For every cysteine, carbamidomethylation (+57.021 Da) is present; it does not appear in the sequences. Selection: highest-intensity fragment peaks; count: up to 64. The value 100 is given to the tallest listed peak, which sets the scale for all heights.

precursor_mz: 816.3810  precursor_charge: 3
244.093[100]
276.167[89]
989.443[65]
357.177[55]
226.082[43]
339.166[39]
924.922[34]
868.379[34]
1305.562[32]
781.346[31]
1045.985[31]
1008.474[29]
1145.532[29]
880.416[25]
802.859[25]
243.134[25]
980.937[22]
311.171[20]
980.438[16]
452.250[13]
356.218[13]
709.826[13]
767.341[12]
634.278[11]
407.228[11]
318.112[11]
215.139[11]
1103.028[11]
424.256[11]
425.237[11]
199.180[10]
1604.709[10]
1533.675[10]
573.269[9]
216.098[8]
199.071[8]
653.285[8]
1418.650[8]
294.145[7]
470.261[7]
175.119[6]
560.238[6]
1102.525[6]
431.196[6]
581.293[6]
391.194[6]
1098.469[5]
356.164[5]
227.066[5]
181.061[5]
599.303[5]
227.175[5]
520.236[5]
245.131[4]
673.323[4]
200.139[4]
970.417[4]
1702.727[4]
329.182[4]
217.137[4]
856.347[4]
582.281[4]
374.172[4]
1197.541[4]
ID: ENLIELMADICHQVFNEDTR
How sure: 99%
Modifications: only the fixed ones
Formula: C103H163N29O36S2
Precursor error: -1.8 ppm
Cleavages seen: 18 of 19
Source protein: Serine-protein kinase ATM (ATM, Q13315)
Protein's organism: Homo sapiens
Observed mass: 2446.121 Da
Order taken from the database: E1-N2
What each peak is: 244.09 b2, 276.17 y2, 989.44 y16 2+, 357.18 b3, 226.08 b2-H2O, 339.17 b3-H2O, 924.92 y15 2+, 868.38 y14 2+, 1305.56 y10, 781.35 y6, 1045.99 y17 2+, 1008.47 y8, 1145.53 y9, 880.42 y7, 802.86 y13 2+, 243.13 internal IE, 980.94 y16-NH3 2+, 980.44 y16-H2O 2+, 452.25 b4-H2O, 356.22 internal LIE, 709.83 y11 2+, 767.34 y12 2+, 634.28 y5, 318.11 internal MAD, 215.14 internal IE-CO, 1103.03 y18 2+ iso1, 199.18 internal LI-CO, 1604.71 y13, 1533.68 y12, 573.27 y9 2+, 216.10 a2, 653.29 y10 2+, 1418.65 y11, 470.26 b4, 175.12 y1, 1102.53 y18 2+, 431.20 internal LMAD, 581.29 b5-H2O, 391.19 y3, 356.16 internal ELM-H2O, 227.07 b2-NH3, 599.30 b5, 227.18 internal LI, 520.24 y4, 245.13 internal LM, 329.18 a3, 217.14 internal LM-CO, 582.28 b5-NH3, 374.17 internal ELM

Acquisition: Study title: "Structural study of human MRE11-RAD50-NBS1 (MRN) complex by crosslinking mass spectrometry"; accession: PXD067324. Sample organism: Homo sapiens. Crosslinking mass spectrometry of purified recombinant human MRE11-RAD50-NBS1 (MRN) complex bound to DNA in the presence of ATM, to support cryo-EM structural models of DNA end sensing. One crosslinked gel sample was injected twice with two stepped collision energy settings. Experimental condition: material: purified recombinant MRN complex with ATM and DNA; strain: Expi293F (expression host); treatment: BS3 crosslinking with 80 bp dsDNA, ATP and ATM; extract: in-gel trypsin digest. Cleaved with trypsin. Data acquired on Orbitrap Exploris 480. The software merged each recognised isotope cluster into one peak at charge 1.